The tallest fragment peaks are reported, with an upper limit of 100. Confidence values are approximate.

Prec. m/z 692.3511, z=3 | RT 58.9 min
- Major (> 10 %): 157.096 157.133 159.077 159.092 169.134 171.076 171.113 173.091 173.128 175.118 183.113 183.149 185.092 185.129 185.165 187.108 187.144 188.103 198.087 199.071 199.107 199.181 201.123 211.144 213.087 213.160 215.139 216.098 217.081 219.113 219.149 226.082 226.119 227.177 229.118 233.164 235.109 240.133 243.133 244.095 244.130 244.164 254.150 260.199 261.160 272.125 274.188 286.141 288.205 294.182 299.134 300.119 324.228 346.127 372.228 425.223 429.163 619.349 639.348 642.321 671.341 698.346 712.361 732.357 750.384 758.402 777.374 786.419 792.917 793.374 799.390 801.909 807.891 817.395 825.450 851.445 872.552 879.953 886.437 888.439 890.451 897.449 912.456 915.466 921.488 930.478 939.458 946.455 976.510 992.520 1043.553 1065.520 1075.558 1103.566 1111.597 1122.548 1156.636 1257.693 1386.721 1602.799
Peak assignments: none made
ID: unassigned
Neutral mass: 2074.031 Da

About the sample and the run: Protease used: trypsin. Instrument | Orbitrap Fusion Lumos.